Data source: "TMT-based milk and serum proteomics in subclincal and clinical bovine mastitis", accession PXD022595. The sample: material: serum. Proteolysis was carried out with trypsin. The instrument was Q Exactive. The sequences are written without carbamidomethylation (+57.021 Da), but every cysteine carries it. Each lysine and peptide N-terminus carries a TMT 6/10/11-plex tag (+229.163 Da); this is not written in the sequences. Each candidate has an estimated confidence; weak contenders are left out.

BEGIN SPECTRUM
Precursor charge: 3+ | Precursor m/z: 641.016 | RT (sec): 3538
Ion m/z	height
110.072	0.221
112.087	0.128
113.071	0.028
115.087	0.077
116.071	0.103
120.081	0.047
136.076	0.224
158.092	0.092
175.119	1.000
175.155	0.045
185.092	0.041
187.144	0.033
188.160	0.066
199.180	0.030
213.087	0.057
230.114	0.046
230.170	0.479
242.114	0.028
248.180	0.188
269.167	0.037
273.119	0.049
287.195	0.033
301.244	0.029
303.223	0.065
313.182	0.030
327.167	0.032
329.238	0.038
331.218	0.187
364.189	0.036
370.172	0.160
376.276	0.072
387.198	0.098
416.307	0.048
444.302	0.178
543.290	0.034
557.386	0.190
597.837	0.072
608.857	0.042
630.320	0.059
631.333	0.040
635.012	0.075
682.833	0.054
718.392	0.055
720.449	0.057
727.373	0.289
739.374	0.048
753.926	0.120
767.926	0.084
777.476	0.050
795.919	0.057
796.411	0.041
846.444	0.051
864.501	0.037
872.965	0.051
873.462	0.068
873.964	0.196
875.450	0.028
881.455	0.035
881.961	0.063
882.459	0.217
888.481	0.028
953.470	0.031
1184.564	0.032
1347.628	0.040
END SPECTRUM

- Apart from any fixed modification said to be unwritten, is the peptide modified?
  No modification to report.

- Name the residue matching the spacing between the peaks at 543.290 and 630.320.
  The separation is 87.030, consistent with serine (S) at residue mass 87.032.

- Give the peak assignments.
  112.087 [imm. R-NH3], 136.076 [imm. Y], 158.092 [y1-NH3], 175.119 [y1], 185.092 [int(PS)], 213.087 [int(PD)], 230.170 [cleaved tag], 242.114 [int(PSG)], 273.119 [y2-NH3], 303.223 [a1], 331.218 [b1], 364.189 [y7 2+], 370.172 [y3-NH3], 387.198 [y3], 416.307 [a2], 444.302 [b2], 543.290 [y5], 557.386 [b3], 597.837 [b9 2+], 630.320 [y6], 635.012 [prec-H2O 3+], 682.833 [y13 2+], 718.392 [b12 2+], 720.449 [b4], 727.373 [y7], 739.374 [y14 2+], 767.926 [b13 2+], 777.476 [b5], 795.919 [y15 2+], 864.501 [b6], 873.964 [b15 2+], 1184.564 [y12-NH3], 1347.628 [y13-NH3]

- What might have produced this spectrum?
  TIIYGSSSRPSGVPDR
P(correct): 99%
Other candidates: none

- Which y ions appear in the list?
  y1, y3, y5, y6, y7, y13, y14 and y15.

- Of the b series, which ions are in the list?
  b1, b2, b3, b4, b5, b6, b9, b12, b13 and b15.